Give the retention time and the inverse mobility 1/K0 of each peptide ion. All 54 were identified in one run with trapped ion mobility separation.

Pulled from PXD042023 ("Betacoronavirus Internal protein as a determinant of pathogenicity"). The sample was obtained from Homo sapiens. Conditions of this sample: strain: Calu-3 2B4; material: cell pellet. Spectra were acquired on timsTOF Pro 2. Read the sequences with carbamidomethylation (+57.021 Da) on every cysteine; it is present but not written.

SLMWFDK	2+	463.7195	39.8	0.775
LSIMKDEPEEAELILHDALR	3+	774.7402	46.6	1.059
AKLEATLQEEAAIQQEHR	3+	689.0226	26.6	0.940
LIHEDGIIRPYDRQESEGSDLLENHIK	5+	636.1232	34.2	0.920
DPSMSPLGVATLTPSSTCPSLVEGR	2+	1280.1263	46.9	1.324
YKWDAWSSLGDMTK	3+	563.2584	41.8	0.819
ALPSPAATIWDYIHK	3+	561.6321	47.7	0.865
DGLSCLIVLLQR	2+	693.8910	53.9	1.023
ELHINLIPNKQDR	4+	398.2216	28.4	0.775
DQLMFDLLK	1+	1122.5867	40.6	1.303
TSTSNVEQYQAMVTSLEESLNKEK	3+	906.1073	47.0	1.129
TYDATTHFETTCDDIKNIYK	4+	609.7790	34.1	0.895
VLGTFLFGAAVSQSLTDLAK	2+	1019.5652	55.5	1.248
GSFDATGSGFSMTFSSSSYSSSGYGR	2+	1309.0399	42.5	1.302
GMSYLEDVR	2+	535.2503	30.0	0.872
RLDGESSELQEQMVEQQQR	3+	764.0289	27.2	0.881
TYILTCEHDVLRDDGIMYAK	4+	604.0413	39.0	0.908
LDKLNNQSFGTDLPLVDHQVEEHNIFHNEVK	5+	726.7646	40.2	0.998
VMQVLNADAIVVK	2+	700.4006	40.7	1.049
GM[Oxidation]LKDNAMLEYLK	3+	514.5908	35.4	0.830
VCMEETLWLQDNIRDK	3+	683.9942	40.0	0.944
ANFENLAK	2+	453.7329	20.6	0.793
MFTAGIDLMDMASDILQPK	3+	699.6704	57.8	0.940
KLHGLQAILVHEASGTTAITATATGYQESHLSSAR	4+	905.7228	38.5	1.161
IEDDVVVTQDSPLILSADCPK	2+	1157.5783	44.3	1.284
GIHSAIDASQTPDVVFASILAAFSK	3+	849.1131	57.2	0.968
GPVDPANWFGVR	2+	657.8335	44.3	0.944
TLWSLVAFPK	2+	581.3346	49.1	0.950
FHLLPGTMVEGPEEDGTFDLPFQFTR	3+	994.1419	52.9	1.040
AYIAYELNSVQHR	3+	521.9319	29.3	0.843
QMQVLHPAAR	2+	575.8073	15.7	0.892
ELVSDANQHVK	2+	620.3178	13.5	0.924
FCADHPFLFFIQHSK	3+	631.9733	42.4	0.915
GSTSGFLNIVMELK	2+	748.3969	51.4	1.051
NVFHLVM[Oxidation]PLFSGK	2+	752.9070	39.4	1.059
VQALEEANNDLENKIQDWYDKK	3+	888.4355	40.7	1.030
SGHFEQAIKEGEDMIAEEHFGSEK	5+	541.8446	40.0	0.856
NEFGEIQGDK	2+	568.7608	21.1	0.858
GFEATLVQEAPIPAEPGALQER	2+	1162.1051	45.2	1.262
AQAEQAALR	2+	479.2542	11.1	0.790
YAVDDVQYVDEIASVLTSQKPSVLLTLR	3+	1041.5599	56.4	1.047
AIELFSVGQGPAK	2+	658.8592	39.1	0.973
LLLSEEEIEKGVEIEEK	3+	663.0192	41.1	0.952
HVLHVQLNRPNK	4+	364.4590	13.6	0.710
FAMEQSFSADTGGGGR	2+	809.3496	31.5	1.010
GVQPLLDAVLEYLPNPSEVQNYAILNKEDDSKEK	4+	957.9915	55.4	0.975
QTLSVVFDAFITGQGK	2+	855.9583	50.8	1.078
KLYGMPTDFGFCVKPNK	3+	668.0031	38.2	0.943
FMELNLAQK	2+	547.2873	35.7	0.893
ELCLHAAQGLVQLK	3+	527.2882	37.5	0.823
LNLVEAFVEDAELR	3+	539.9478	53.9	0.853
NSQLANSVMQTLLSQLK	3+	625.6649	53.6	0.881
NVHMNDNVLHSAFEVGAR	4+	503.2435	33.5	0.786
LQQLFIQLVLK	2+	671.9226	50.9	0.991